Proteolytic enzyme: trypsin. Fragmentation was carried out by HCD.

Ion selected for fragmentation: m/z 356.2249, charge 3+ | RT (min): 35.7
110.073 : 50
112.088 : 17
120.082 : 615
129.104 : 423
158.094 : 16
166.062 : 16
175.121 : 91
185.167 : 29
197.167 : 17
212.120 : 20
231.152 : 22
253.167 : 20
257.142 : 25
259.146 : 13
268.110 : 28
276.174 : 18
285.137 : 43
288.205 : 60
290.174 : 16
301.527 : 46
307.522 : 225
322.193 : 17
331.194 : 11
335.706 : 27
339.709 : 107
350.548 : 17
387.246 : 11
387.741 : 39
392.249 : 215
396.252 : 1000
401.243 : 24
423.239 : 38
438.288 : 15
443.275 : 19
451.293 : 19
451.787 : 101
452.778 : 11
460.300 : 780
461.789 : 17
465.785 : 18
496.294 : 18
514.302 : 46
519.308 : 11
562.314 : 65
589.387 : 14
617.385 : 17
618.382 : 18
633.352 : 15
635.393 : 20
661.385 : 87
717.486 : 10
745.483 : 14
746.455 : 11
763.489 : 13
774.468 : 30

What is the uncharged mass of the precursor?
By the relation M = (m/z − 1.00728) × 3, M is 1065.653 Da.

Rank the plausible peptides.
1. FKIVRTFR (prob. 0.99)

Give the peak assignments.
175.121 is y1; 322.193 is y2; 423.239 is y3; 212.120 is y3^2+; 290.174 is y4^2+; 339.709 is y5^2+; 396.252 is y6^2+; 460.300 is y7^2+; 276.174 is b2; 745.483 is b6; 158.094 is y1-NH3; 562.314 is y4-NH3; 661.385 is y5-NH3; 331.194 is y5-NH3^2+; 774.468 is y6-NH3; 387.246 is y6-H2O^2+; 387.741 is y6-NH3^2+; 451.293 is y7-H2O^2+; 451.787 is y7-NH3^2+; 259.146 is b2-NH3; 717.486 is a6; 350.548 is precursor-NH3^3+; 112.088 is R-NH3 immonium; 120.082 is F immonium